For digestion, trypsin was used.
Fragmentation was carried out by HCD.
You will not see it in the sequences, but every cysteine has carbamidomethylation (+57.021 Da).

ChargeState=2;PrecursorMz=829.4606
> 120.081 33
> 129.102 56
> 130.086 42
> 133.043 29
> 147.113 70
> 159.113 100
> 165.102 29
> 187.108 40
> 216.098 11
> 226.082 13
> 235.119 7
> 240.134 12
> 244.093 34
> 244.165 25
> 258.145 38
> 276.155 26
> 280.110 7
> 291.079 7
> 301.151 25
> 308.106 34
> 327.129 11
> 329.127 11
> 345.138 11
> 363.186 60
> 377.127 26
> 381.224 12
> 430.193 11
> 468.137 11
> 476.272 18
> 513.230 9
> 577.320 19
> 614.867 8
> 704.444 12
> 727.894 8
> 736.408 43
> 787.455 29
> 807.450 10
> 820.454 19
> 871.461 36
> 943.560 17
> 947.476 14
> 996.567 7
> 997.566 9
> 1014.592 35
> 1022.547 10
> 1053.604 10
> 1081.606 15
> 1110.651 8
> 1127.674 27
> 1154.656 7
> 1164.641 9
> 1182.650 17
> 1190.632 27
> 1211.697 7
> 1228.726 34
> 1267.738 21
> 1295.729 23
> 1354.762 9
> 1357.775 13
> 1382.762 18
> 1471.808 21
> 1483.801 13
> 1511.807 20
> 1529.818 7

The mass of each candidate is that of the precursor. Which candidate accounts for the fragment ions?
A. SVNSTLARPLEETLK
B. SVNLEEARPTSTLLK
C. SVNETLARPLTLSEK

Candidate C. Matched b and y fragment ions: 7 for A, 7 for B and 23 for C.

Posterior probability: 99%
Marked peaks: y1-H2O (129.102), y1-NH3 (130.086), y1 (147.113), a2 (159.113), b2 (187.108), internal NE-CO (216.098), internal NE-H2O (226.082), internal NE (244.093), y2-H2O (258.145), y2 (276.155), b3 (301.151), internal NET-H2O (327.129), internal NET (345.138), y3 (363.186), b4 (430.193), y4 (476.272), b5-H2O (513.230), y5 (577.320), y11++ (614.867), y13-NH3++ (727.894), y13++ (736.408), y7 (787.455), parent-H2O++ (820.454), b8 (871.461), y8 (943.560), y9-NH3 (997.566), y9 (1014.592), a10 (1053.604), b10 (1081.606), y10-NH3 (1110.651), y10 (1127.674), a11 (1154.656), b11-H2O (1164.641), b11 (1182.650), y11-NH3 (1211.697), y11 (1228.726), a12 (1267.738), b12 (1295.729), a13 (1354.762), y12 (1357.775), b13 (1382.762), y13 (1471.808), a14 (1483.801), b14 (1511.807)